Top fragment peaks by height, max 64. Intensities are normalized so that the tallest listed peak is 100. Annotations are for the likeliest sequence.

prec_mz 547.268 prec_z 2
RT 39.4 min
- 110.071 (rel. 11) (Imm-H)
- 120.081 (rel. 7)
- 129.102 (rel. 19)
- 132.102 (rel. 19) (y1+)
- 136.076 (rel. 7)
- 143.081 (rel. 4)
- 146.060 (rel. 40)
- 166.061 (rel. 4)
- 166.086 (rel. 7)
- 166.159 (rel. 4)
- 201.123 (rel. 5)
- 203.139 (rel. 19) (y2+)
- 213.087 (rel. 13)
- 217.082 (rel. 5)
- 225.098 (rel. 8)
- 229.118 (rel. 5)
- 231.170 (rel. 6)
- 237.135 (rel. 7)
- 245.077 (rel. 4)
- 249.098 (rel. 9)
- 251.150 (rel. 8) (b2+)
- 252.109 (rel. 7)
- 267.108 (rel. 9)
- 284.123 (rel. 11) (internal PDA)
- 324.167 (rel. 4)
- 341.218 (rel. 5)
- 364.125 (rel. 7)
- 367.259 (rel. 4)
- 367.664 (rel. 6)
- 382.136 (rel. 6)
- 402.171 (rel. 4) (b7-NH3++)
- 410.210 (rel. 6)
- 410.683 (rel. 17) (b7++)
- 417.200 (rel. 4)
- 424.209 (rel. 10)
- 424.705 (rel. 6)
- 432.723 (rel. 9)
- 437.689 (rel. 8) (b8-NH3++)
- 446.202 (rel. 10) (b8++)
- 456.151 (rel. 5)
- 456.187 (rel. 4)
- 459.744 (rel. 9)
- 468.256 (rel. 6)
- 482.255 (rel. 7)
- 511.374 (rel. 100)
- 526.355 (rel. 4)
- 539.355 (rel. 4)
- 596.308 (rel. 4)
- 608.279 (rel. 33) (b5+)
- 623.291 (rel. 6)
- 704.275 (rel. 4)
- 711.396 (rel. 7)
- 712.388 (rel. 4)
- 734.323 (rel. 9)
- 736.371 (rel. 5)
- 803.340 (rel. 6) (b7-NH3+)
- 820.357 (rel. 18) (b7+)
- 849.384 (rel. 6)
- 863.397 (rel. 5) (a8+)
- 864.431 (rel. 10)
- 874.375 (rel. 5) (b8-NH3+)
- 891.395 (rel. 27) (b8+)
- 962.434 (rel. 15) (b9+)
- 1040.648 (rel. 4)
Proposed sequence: LHDQNPDAAL - 99%
Chemical formula: C46H72N14O17
Monoisotopic mass: 1092.5200 Da
Share of listed intensity explained: 33%
Protein match: Coatomer subunit epsilon (COPE, O14579)
Protein positions: 128-137
Species: Homo sapiens
Observed mass: 1092.521 Da
Order taken from the database: L1-H2, D3-N5, P6-D7

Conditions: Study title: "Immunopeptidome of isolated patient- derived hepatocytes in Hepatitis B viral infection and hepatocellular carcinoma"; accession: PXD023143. This sample is of Homo sapiens origin. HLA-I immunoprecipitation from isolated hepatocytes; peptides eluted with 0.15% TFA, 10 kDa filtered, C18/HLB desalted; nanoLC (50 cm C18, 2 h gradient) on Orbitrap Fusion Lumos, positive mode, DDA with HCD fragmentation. Experimental condition: extract: HLA-I bound peptides (immunoprecipitation). Protease treatment was omitted before the peptides were measured. Instrument: Orbitrap Fusion Lumos, HCD.